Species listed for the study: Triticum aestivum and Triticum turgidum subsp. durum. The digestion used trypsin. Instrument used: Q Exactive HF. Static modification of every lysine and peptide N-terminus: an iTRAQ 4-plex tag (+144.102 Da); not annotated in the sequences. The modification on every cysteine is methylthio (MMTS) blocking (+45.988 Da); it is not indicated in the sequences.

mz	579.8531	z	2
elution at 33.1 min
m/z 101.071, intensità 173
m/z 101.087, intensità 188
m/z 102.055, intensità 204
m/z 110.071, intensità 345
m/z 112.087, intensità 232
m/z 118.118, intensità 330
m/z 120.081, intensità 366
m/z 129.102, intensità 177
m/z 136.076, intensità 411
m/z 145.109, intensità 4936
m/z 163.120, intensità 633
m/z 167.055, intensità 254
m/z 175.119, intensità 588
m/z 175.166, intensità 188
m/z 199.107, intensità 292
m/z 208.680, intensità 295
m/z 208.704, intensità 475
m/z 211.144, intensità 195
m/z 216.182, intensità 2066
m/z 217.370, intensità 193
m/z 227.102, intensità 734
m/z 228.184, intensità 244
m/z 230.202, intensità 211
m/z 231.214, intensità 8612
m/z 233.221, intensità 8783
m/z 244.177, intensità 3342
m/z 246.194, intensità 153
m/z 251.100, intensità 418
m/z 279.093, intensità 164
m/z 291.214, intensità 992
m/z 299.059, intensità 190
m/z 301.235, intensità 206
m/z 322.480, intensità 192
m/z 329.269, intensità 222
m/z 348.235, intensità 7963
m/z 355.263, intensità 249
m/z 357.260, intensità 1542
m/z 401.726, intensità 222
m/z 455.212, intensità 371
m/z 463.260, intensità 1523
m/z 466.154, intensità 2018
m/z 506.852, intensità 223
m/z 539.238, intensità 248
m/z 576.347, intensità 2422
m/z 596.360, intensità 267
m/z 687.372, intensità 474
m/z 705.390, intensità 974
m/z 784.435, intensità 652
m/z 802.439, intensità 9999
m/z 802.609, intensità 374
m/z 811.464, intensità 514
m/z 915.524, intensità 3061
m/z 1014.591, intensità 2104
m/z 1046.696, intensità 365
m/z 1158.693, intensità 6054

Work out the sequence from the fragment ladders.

A precursor at m/z 579.8531 with charge 2+ means a neutral mass of 1157.692 Da.

Reading from the C-terminal end, the y series starts at water plus a proton (19.018):
y1 291.214: +272.196 = K(+144.10)
y2 348.235: +57.021 = G
y3 463.260: +115.025 = perhaps D
y4 576.347: +113.087 = L/I
y5 705.390: +129.043 = E
y6 802.439: +97.049 = P
y7 915.524: +113.085 = L/I
From the last y ion to the whole peptide (MH+): 243.17 = V with the terminal +144.10

Here is the b series, read from the N-terminus and starting from a proton (1.007):
b1 244.177: +243.170 = V with the terminal +144.10
b2 357.260: +113.083 = L/I
b ion 811.464: +454.204 = unidentified residues
How far from the last b ion to MH+ minus water? 329.22 = possibly G + K(+144.10)

The steps fix VLPEL[115.025 Da]GK, where a mass stands for residues that they leave open. I and L are not distinguished.

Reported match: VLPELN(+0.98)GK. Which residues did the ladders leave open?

The gap of 115.025 is N(+0.98), calculated 115.027.
The peptide's calculated mass is 1157.690 Da.

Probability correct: 0.99
Identified fragments: 291.214 y1, 348.235 y2, 463.260 y3, 576.347 y4, 705.390 y5, 802.439 y6, 401.726 y6²⁺, 915.524 y7, 244.177 b1, 357.260 b2, 811.464 b6, 687.372 y5-H2O, 784.435 y6-H2O, 216.182 a1, 329.269 a2, 1158.693 precursor, 199.107 internal PE-CO, 211.144 internal LP, 227.102 internal PE, 455.212 internal PELN(+0.98), 102.055 immonium E, 145.109 whole tag